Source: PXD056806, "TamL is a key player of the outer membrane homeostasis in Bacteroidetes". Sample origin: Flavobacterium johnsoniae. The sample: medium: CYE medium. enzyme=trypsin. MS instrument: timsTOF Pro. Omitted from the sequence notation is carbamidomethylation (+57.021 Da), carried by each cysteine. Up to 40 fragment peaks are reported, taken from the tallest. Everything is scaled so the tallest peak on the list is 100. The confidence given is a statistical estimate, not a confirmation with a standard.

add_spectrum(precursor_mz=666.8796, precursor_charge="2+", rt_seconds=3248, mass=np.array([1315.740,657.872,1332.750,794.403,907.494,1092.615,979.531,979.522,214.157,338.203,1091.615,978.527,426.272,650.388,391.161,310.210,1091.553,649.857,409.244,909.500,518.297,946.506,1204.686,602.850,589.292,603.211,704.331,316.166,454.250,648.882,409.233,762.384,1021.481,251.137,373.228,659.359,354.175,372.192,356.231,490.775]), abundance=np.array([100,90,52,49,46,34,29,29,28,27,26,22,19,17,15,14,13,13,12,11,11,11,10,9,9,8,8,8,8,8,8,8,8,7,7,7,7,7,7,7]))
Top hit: QLIAIEFQDKK
Match probability: 0.99
Modified residues: none
Theoretical neutral mass: 1331.7449 Da
Precursor error: -0.2 ppm
Share of listed intensity explained: 59%
Measured neutral mass: 1331.745 Da
Order not fixed by the main ion series: E6-F7, Q8-K11
Fragment assignments: [(214.157, "a2"), (338.203, "b3-NH3"), (391.161, "internal FQD"), (409.244, "b4-NH3"), (426.272, "b4"), (454.250, "y7^2+"), (518.297, "y4"), (602.850, "y10^2+"), (650.388, "b6-H2O"), (657.872, "p-H2O^2+"), (794.403, "y6"), (907.494, "y7"), (978.527, "y8"), (1091.615, "y9"), (1092.615, "y9 isotope"), (1204.686, "y10"), (1332.750, "p")]